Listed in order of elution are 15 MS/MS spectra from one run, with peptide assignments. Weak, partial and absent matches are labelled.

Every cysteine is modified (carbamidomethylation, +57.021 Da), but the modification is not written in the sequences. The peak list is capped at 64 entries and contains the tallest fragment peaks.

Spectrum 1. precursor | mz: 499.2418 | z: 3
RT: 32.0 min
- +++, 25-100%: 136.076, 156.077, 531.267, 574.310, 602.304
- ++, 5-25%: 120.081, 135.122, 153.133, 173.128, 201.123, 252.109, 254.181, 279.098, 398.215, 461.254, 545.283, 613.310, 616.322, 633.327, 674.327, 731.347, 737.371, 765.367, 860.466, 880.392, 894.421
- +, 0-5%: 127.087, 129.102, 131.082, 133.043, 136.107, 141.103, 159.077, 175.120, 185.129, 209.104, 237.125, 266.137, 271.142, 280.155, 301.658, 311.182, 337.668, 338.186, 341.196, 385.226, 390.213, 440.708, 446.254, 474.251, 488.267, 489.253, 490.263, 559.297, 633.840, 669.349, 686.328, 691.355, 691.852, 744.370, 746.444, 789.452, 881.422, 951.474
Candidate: RPGYGAYDAFK(gg)H - secure
From protein: Eukaryotic translation initiation factor 2 subunit 1 (EIF2S1, P05198); Stretches of unproven order: R1-G3, Y4-G5
Marked peaks: 120.081 is imm. F | 136.076 is imm. Y | 156.077 is y1 | 266.137 is b5^2 | 279.098 is int. YD | 301.658 is b6^2 | 311.182 is b3 | 390.213 is int. FK(gg) | 398.215 is y2 | 461.254 is int. AFK(gg) | 531.267 is b5 | 545.283 is y3 | 574.310 is a6 | 602.304 is b6 | 616.322 is y4 | 731.347 is y5 | 737.371 is a7 | 765.367 is b7 | 880.392 is b8

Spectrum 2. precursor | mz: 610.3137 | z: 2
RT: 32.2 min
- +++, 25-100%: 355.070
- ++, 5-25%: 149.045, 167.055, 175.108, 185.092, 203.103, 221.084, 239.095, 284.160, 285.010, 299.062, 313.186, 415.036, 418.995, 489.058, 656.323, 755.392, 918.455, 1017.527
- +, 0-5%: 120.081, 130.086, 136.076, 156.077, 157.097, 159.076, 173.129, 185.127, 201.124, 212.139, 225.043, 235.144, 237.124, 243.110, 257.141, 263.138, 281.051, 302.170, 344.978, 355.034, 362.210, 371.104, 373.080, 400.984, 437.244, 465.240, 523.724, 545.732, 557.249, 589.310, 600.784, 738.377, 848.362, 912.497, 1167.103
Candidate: TTVYVVEDQR(+10) - secure
From protein: Cysteine-rich and transmembrane domain-containing protein 1 (CYSTM1, Q9H1C7); Stretches of unproven order: E7-D8
Marked peaks: 136.076 is imm. Y | 175.108 is a2 | 185.092 is b2-18 | 185.127 is y1 | 203.103 is b2 | 284.160 is b3-18 | 302.170 is b3 | 313.186 is y2 | 362.210 is int. VYV | 557.249 is y4 | 656.323 is y5 | 755.392 is y6 | 918.455 is y7 | 1017.527 is y8

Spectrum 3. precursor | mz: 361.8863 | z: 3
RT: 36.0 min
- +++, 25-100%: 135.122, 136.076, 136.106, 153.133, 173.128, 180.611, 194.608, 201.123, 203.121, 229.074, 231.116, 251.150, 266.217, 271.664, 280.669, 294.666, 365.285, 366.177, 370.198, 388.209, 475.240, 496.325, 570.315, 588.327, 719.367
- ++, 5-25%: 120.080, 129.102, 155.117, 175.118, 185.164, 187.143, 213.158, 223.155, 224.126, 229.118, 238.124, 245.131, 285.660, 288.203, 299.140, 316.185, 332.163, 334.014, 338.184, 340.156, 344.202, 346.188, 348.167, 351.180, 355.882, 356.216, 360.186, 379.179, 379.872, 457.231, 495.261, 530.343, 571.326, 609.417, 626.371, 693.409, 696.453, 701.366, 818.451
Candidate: HLHSIMVLK(+6) - secure
From protein: Importin-5 (IPO5, O00410); Stretches of unproven order: H1-L2
Marked peaks: 135.122 is y1-18 | 136.106 is y1-17 | 153.133 is y1 | 173.128 is int. SI-28 | 185.164 is int. VL-28 | 194.608 is b3^2 | 201.123 is int. SI | 203.121 is int. MV-28 | 213.158 is int. VL | 223.155 is a2 | 229.118 is b4-18^2 | 231.116 is int. MV | 238.124 is b4^2 | 245.131 is int. IM | 251.150 is b2 | 266.217 is y2 | 285.660 is b5-18^2 | 294.666 is b5^2 | 332.163 is int. SIM | 338.184 is int. LHS | 344.202 is int. IMV | 351.180 is b6-18^2 | 355.882 is p-18^3 | 356.216 is p-18^3 M+1 | 360.186 is b6^2 | 365.285 is y3 | 370.198 is b3-18 | 388.209 is b3 | 457.231 is b4-18 | 475.240 is b4 | 496.325 is y4 | 570.315 is b5-18 | 571.326 is b5-18 M+1 | 588.327 is b5 | 719.367 is b6

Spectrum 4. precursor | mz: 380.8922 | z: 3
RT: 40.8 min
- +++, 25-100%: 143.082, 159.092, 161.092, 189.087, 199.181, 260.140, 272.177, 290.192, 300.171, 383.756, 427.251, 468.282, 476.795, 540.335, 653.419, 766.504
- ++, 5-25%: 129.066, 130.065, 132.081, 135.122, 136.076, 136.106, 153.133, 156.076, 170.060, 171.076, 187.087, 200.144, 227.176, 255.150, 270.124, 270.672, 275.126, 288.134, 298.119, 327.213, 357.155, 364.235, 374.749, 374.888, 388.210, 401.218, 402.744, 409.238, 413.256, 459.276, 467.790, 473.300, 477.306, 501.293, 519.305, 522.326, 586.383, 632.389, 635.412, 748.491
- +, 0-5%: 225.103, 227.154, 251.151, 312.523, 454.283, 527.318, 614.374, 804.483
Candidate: STWLILHHK(+6) - secure
From protein: Cytochrome b5 (CYB5A, P00167); Stretches of unproven order: none
Marked peaks: 135.122 is y1-18 | 136.106 is y1-17 | 153.133 is y1 | 159.092 is imm. W | 161.092 is a2 | 171.076 is b2-18 | 189.087 is b2 | 199.181 is int. LI-28 | 227.176 is int. LI | 251.151 is int. LH | 260.140 is int. TW-28 | 270.124 is int. TW-18 | 270.672 is y4^2 | 272.177 is y2-18 | 275.126 is int. HH | 288.134 is int. TW | 290.192 is y2 | 300.171 is int. WL | 327.213 is y5^2 | 357.155 is b3-18 | 364.235 is int. ILH | 374.888 is p-18^3 | 383.756 is y6^2 | 388.210 is int. LHH | 401.218 is int. TWL | 409.238 is y3-18 | 413.256 is int. WLI | 427.251 is y3 | 468.282 is y7-17^2 | 476.795 is y7^2 | 501.293 is int. ILHH | 522.326 is y4-18 | 527.318 is y8^2 | 540.335 is y4 | 653.419 is y5 | 766.504 is y6

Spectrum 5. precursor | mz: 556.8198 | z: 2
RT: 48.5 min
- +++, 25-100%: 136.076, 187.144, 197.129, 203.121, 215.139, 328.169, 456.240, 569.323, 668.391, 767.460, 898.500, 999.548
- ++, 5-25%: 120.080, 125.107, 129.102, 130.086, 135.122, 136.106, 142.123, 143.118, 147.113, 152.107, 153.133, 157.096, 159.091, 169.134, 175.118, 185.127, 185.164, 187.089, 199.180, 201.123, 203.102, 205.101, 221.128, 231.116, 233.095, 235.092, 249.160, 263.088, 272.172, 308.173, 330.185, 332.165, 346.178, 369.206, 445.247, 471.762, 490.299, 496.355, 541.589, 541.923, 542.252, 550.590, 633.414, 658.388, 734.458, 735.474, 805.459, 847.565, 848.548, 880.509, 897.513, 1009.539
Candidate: LTMVVLSSEK(+6) - secure
From protein: THO complex subunit 2 (THOC2, Q8NI27); Stretches of unproven order: S8-E9
Marked peaks: 135.122 is y1-18 | 136.106 is y1-17 | 153.133 is y1 | 187.144 is a2 | 197.129 is b2-18 | 201.123 is int. LS | 203.121 is int. MV-28 | 205.101 is int. TM-28 | 215.139 is b2 | 231.116 is int. MV | 233.095 is int. TM | 328.169 is b3-18 | 330.185 is int. MVV | 332.165 is int. TMV | 346.178 is b3 | 369.206 is y3 | 445.247 is b4 | 456.240 is y4 | 569.323 is y5 | 668.391 is y6 | 767.460 is y7 | 898.500 is y8 | 999.548 is y9

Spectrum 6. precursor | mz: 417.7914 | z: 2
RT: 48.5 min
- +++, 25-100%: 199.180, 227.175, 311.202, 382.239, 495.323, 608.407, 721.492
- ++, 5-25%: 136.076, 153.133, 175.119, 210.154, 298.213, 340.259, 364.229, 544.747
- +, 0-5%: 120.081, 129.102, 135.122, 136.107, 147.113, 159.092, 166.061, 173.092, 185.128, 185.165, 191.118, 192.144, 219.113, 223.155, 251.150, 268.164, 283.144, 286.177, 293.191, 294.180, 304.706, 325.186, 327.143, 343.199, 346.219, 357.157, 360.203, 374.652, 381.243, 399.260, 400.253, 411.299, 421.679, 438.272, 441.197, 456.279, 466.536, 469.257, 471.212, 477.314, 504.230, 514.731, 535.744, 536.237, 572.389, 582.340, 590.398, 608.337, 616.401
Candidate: LLLIATGK(+6) - secure
From protein: Anillin (ANLN, Q9NQW6); Stretches of unproven order: none
Marked peaks: 135.122 is y1-18 | 136.107 is y1-17 | 153.133 is y1 | 173.092 is int. AT | 185.128 is int. IA | 192.144 is y2-18 | 199.180 is a2 | 210.154 is y2 | 227.175 is b2 | 268.164 is int. IAT-18 | 286.177 is int. IAT | 293.191 is y3-18 | 298.213 is int. LIA | 304.706 is y6^2 | 311.202 is y3 | 340.259 is b3 | 343.199 is int. IATG | 364.229 is y4-18 | 382.239 is y4 | 399.260 is int. LIAT | 411.299 is int. LLIA | 477.314 is y5-18 | 495.323 is y5 | 590.398 is y6-18 | 608.407 is y6 | 721.492 is y7

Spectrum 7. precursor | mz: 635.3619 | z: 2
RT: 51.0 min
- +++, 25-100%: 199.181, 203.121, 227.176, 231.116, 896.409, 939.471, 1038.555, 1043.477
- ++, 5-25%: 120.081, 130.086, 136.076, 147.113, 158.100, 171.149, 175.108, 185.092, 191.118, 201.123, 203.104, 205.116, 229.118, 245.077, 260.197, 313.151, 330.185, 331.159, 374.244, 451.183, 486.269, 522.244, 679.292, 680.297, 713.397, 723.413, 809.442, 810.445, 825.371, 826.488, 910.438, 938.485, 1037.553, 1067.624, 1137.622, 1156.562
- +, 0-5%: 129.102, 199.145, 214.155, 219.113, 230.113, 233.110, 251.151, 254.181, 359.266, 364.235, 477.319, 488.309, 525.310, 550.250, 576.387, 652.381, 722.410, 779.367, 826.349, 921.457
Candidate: TTQIINITMTK(+6) - probable
From protein: Nuclear mitotic apparatus protein 1 (NUMA1, Q14980); Stretches of unproven order: N6-I7, T8-M9, T10-K11
Marked peaks: 175.108 is a2 | 185.092 is b2-18 | 203.104 is b2 | 254.181 is y2 | 313.151 is b3-18 | 331.159 is b3 | 486.269 is y4 | 525.310 is y9-18^2 | 713.397 is y6 | 826.488 is y7 | 1067.624 is y9

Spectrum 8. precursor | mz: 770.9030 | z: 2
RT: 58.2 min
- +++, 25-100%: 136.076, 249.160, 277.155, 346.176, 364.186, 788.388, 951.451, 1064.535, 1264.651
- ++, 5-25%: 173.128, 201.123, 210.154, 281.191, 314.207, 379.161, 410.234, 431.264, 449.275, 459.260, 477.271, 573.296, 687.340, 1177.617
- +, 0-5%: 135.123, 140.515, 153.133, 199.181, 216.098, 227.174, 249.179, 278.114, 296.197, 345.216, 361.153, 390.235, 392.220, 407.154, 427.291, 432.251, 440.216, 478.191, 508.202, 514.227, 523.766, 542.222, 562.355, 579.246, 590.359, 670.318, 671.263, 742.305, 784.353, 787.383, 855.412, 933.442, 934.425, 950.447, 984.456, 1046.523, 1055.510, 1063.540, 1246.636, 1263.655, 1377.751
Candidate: YISLIYTNYEAGK(+6) - secure
From protein: Glutathione S-transferase P (GSTP1, P09211); Stretches of unproven order: Y1-I2
Marked peaks: 135.123 is y1-18 | 136.076 is imm. Y | 153.133 is y1 | 173.128 is int. IS-28 | 199.181 is int. LI-28 | 201.123 is int. IS | 210.154 is y2 | 216.098 is int. TN | 227.174 is int. LI | 249.160 is a2 | 277.155 is b2 | 278.114 is int. NY | 281.191 is y3 | 296.197 is int. ISL-18 | 314.207 is int. ISL | 346.176 is b3-18 | 361.153 is int. YTN-18 | 364.186 is b3 | 379.161 is int. YTN | 390.235 is int. LIY | 392.220 is y4-18 | 407.154 is int. NYE | 410.234 is y4 | 427.291 is int. ISLI | 449.275 is a4 | 459.260 is b4-18 | 477.271 is b4 | 478.191 is int. NYEA | 508.202 is int. TNYE | 523.766 is y9-18^2 | 542.222 is int. YTNY | 562.355 is a5 | 573.296 is y5 | 590.359 is b5 | 670.318 is y6-17 | 687.340 is y6 | 788.388 is y7 | 933.442 is y8-18 | 934.425 is y8-17 | 951.451 is y8 | 1046.523 is y9-18 | 1064.535 is y9 | 1177.617 is y10 | 1246.636 is y11-18 | 1264.651 is y11

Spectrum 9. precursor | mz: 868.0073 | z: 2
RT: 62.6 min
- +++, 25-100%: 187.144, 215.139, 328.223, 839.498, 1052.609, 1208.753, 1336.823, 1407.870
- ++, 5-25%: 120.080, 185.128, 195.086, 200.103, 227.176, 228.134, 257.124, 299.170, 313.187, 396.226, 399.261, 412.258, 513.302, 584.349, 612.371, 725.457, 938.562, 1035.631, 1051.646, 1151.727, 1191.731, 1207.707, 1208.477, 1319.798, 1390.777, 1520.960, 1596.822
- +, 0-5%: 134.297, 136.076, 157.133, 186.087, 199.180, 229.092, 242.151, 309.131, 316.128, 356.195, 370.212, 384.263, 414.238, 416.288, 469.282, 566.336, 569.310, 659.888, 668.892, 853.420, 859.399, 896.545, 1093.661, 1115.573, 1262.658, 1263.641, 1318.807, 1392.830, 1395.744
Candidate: TLIAQGVNVNLVTINR(+10) - secure
From protein: Ankyrin repeat and SOCS box protein 11 (ASB11, Q8WXH4); Stretches of unproven order: T1-L2, Q5-G6
Marked peaks: 185.128 is y1 | 186.087 is int. QG | 187.144 is a2 | 199.180 is int. LI-28 | 200.103 is int. AQ | 215.139 is b2 | 227.176 is int. LI | 228.134 is int. NL | 257.124 is int. AQG | 299.170 is y2 | 313.187 is int. IAQ | 328.223 is b3 | 356.195 is int. AQGV | 370.212 is int. IAQG | 399.261 is b4 | 412.258 is y3 | 513.302 is y4 | 566.336 is b6-18 | 584.349 is b6 | 612.371 is y5 | 659.888 is y12-18^2 | 668.892 is y12^2 | 725.457 is y6 | 839.498 is y7 | 938.562 is y8 | 1052.609 is y9 | 1390.777 is y13-17

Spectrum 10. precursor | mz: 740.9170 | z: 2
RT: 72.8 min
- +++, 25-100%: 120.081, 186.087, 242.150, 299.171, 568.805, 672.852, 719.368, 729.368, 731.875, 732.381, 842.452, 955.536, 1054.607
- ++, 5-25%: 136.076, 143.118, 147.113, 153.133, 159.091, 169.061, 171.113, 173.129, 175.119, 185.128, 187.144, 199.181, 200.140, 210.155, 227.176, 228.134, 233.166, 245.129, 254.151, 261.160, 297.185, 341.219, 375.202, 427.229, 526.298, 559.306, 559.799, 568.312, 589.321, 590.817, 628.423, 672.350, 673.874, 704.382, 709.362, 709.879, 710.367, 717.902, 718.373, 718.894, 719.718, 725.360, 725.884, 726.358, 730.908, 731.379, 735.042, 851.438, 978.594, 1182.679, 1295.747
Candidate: GQIQVILGPMFSGK(+6) - secure
From protein: Thymidine kinase, cytosolic (TK1, P04183); Stretches of unproven order: G1-Q2, P9-F11
Marked peaks: 120.081 is imm. F | 153.133 is y1 | 169.061 is b2-17 | 186.087 is b2 | 210.155 is y2 | 297.185 is y3 | 299.171 is b3 | 341.219 is int. IQV | 427.229 is b4 | 526.298 is b5 | 672.350 is y6 | 729.368 is y7 | 842.452 is y8 | 955.536 is y9 | 1054.607 is y10 | 1295.747 is y12

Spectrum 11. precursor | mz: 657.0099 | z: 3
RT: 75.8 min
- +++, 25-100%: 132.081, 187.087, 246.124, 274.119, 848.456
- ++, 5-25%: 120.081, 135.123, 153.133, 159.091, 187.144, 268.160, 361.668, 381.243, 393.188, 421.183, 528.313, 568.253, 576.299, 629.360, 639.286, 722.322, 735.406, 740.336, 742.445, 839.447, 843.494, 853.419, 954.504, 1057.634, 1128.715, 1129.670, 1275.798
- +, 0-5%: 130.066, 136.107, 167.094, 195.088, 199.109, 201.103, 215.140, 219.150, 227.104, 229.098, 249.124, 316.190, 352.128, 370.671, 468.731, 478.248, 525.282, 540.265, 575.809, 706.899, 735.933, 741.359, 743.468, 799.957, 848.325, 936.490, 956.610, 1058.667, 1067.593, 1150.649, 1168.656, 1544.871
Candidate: SWPEGHFATITLTFIDK(+6) - secure
From protein: Activator of 90 kDa heat shock protein ATPase homolog 1 (AHSA1, O95433); Stretches of unproven order: S1-W2, P3-E4, H6-F7, T9-I10
Marked peaks: 120.081 is imm. F | 135.123 is y1-18 | 136.107 is y1-17 | 153.133 is y1 | 159.091 is imm. W | 167.094 is int. GH-28 | 187.144 is int. TI-28 | 195.088 is int. GH | 199.109 is int. PE-28 | 215.140 is int. TI | 227.104 is int. PE | 246.124 is a2 | 249.124 is int. TF | 268.160 is y2 | 274.119 is b2 | 316.190 is int. TIT | 381.243 is y3 | 421.183 is b7^2 | 528.313 is y4 | 568.253 is int. PEGHF | 629.360 is y5 | 639.286 is int. PEGHFA | 706.899 is y12^2 | 735.406 is y13^2 | 742.445 is y6 | 839.447 is y15-18^2 | 843.494 is y7 | 848.456 is y15^2 | 1057.634 is y9

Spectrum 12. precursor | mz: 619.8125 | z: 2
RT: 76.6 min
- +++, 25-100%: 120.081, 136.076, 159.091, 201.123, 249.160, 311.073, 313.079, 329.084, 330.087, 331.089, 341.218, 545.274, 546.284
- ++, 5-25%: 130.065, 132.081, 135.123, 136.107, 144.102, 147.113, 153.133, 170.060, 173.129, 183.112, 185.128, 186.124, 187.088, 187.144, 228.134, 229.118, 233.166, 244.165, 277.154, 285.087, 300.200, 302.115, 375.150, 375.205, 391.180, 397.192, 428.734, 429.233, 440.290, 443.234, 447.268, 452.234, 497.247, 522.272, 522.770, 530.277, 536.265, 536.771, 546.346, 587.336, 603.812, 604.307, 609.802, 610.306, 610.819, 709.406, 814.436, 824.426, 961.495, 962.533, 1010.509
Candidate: EVWDYVFFK(+6) - secure
From protein: Leucine--tRNA ligase, cytoplasmic (LARS1, Q9P2J5); Stretches of unproven order: E1-V2
Marked peaks: 120.081 is imm. F | 135.123 is y1-18 | 136.076 is imm. Y | 136.107 is y1-17 | 153.133 is y1 | 159.091 is imm. W | 201.123 is a2 | 229.118 is b2 | 300.200 is y2 | 397.192 is b3-18 | 447.268 is y3 | 497.247 is y7-17^2 | 546.284 is y8-18^2 | 546.346 is y4 | 610.819 is p-18^2 | 709.406 is y5 | 824.426 is y6 | 1010.509 is y7

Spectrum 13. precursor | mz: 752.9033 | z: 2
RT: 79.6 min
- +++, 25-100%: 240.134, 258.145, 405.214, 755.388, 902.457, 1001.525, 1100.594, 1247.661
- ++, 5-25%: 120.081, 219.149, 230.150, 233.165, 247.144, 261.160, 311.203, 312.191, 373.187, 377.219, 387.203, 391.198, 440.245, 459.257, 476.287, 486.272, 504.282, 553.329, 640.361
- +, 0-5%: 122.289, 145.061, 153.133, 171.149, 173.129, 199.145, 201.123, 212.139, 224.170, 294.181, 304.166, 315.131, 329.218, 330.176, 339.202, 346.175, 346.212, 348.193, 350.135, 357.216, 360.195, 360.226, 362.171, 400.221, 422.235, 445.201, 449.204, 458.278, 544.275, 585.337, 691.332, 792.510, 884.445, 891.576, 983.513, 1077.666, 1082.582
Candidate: GSIFVVFDSIESAK(+6) - secure
From protein: Lupus La protein (SSB, P05455); Stretches of unproven order: G1-S2
Marked peaks: 120.081 is imm. F | 145.061 is b2 | 153.133 is y1 | 171.149 is int. VV-28 | 173.129 is int. SI-28 | 199.145 is int. VV | 201.123 is int. SI | 219.149 is int. FV-28 | 224.170 is y2 | 230.150 is a3 | 233.165 is int. IF-28 | 240.134 is b3-18 | 247.144 is int. FV | 258.145 is b3 | 261.160 is int. IF | 311.203 is y3 | 330.176 is int. SIF-18 | 346.212 is int. FVV | 348.193 is int. SIF | 350.135 is int. FDS | 360.226 is int. IFV | 362.171 is int. VFD | 377.219 is a4 | 387.203 is b4-18 | 405.214 is b4 | 422.235 is y4-18 | 440.245 is y4 | 449.204 is int. VFDS | 476.287 is a5 | 486.272 is b5-18 | 504.282 is b5 | 553.329 is y5 | 585.337 is b6-18 | 640.361 is y6 | 755.388 is y7 | 884.445 is y8-18 | 902.457 is y8 | 983.513 is y9-18 | 1001.525 is y9 | 1082.582 is y10-18 | 1100.594 is y10 | 1247.661 is y11

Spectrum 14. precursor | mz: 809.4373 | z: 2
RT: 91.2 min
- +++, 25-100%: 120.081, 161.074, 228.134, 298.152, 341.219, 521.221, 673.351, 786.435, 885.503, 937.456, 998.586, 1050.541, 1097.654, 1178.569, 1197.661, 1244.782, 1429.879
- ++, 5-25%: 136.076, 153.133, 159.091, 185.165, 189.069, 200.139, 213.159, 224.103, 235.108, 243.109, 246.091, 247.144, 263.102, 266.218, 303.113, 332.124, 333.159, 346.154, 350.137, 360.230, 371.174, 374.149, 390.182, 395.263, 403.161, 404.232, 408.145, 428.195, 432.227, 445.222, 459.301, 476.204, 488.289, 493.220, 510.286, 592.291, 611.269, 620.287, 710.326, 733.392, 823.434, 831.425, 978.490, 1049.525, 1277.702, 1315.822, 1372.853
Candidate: GMGGAFVLVLYDEIK(+6) - favoured / GMGGAFVLVLYDELK(+6) - outside chance
Marked peaks (first sequence): 120.081 is imm. F | 136.076 is imm. Y | 153.133 is y1 | 161.074 is a2 | 185.165 is int. VL-28 | 189.069 is b2 | 213.159 is int. VL | 246.091 is b3 | 247.144 is int. FV | 266.218 is y2 | 303.113 is b4 | 333.159 is int. GGAF | 346.154 is a5 | 360.230 is int. FVL | 374.149 is b5 | 395.263 is y3 | 408.145 is int. YDE | 459.301 is int. FVLV | 493.220 is a6 | 510.286 is y4 | 521.221 is b6 | 592.291 is a7 | 620.287 is b7 | 673.351 is y5 | 786.435 is y6 | 885.503 is y7 | 998.586 is y8 | 1097.654 is y9

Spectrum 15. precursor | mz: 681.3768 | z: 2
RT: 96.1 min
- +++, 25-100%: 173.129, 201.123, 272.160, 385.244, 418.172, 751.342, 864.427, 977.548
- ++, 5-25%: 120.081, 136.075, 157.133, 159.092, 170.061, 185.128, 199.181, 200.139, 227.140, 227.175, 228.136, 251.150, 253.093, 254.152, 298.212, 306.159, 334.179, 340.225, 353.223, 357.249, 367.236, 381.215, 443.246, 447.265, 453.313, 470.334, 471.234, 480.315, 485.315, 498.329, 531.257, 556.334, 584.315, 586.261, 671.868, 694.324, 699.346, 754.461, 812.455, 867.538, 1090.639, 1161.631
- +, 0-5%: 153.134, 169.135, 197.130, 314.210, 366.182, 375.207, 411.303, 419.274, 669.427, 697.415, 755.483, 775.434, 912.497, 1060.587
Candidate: SLALLLGYLHDF - secure
From protein: Mortality factor 4-like protein 2 (MORF4L2, Q15014); Stretches of unproven order: S1-L2, H10-F12
Marked peaks: 120.081 is imm. F | 136.075 is imm. Y | 157.133 is int. LA-28 | 173.129 is a2 | 185.128 is int. LA | 199.181 is int. LL-28 | 201.123 is b2 | 227.175 is int. LL | 251.150 is int. LH | 253.093 is int. HD | 254.152 is b3-18 | 272.160 is b3 | 298.212 is int. LAL | 334.179 is int. LGY | 357.249 is a4 | 366.182 is int. LHD | 367.236 is b4-18 | 385.244 is b4 | 411.303 is int. LALL | 418.172 is y3 | 447.265 is int. LLGY | 470.334 is a5 | 471.234 is int. GYLH | 480.315 is b5-18 | 498.329 is b5 | 531.257 is y4 | 694.324 is y5 | 751.342 is y6 | 864.427 is y7 | 1161.631 is y10

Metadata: Sample organism: Homo sapiens. The study asks how the E3 ligase adaptor ASB11 controls purinosome formation through ubiquitination of the purine synthesis enzyme PAICS. Cells overexpressing ASB11 (heavy SILAC) or an empty vector (light SILAC) were treated with MG132 and mixed, and ubiquitinated peptides were enriched to map ASB11 substrates. Experimental condition: material: kidney cells; treatment: proteasome inhibitor MG132; dose: 1 mM; time: 16 hours; medium: SILAC DMEM with 10% dialyzed fetal bovine serum; extract: K-ε-GG ubiquitin remnant peptide enrichment; method: SILAC (heavy Arg10/Lys6 vs light), Orbitrap Elite; silac mix: ASB11 overexpression (heavy) vs empty vector (light). The digestion used trypsin. The peptide ions were fragmented by HCD.